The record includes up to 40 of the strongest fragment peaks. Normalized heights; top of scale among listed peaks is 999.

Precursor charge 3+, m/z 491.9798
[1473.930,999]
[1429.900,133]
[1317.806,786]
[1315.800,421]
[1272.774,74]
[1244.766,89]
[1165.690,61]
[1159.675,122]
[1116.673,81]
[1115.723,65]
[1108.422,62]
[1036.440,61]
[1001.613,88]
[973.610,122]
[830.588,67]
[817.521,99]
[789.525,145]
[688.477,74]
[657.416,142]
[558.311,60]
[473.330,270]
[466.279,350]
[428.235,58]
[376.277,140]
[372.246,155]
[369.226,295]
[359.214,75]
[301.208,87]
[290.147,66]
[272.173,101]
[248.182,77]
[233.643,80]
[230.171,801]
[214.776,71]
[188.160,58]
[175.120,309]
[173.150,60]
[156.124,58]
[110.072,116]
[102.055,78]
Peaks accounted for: y1 376.277, y2 473.330, y4 657.416, y6 1115.723, b1 359.214, b3 817.521, b5 1001.613, y3-NH3++ 272.173, a2 688.477, a3 789.525, a5 973.610, parent 1473.930, imm E 102.055, tag ion 230.171
Suggested sequence: [TMT6plex]-EK[TMT6plex]TPSPK[TMT6plex] (strong)
Mods: a TMT 6/10/11-plex tag on the N-terminus, a TMT 6/10/11-plex tag on K2 and a TMT 6/10/11-plex tag on K7
Chemical formula: C58[13C]12H119N12[15N]3O18
Share of listed intensity explained: 45%
Backbone bonds with an ion: 4 of 6
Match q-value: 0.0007
Organism: Homo sapiens
Measured neutral mass: 1472.918 Da
Order taken from the database: K2-T3, P4-S5

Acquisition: Biological source: Homo sapiens. The sample: strain: iPSC line with NKX2-1 GFP and SFTPC tdTomato reporters; material: iPSC-derived alveolar epithelial type 2 cells; genotype: doxycycline-inducible KRAS G12D in AAVS1; extract: whole proteome; tmt mix: doxycycline vs vehicle. The protease used was trypsin. Instrument: Q Exactive HF-X. Charge deconvolution was applied to those fragments whose charge was readable.